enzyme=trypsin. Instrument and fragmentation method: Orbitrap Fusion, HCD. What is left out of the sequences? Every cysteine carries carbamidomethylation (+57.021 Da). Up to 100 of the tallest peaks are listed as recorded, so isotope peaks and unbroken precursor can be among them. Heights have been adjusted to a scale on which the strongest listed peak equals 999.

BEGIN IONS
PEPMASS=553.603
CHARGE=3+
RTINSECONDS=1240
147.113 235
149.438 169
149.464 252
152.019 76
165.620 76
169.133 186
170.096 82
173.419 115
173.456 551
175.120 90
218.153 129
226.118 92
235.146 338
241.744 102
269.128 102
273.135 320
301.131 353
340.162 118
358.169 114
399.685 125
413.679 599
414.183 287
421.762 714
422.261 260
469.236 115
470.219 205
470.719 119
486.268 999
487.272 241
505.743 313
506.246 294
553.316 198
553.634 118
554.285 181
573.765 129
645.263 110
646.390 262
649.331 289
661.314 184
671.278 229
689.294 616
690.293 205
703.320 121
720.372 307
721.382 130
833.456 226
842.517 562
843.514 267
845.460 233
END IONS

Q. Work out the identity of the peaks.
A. {"147.113": "y1", "218.153": "y2", "486.268": "y5", "649.331": "y6", "720.372": "y7", "833.456": "y8", "301.131": "b2", "689.294": "b6", "413.679": "b7^2", "470.219": "b8^2", "505.743": "b9^2", "469.236": "y5-NH3", "671.278": "b6-H2O", "273.135": "a2", "269.128": "internal-PGN", "340.162": "internal-PGNA", "414.183": "b7^2 isotope", "470.719": "b8^2 isotope", "487.272": "y5 isotope", "506.246": "b9^2 isotope", "690.293": "b6 isotope"}

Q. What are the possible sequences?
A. HYTDTAHLAYPGNAK (confidence 0.99)

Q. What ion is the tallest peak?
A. Identity of m/z 486.268: y5 - the last 5 residues (PGNAK), charge 1+.

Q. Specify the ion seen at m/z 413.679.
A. The signal at m/z 413.679 is annotated b7^2: the first 7 residues (HYTDTAH), charge 2+.

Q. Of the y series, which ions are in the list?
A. y1, y2, y5, y6, y7 and y8.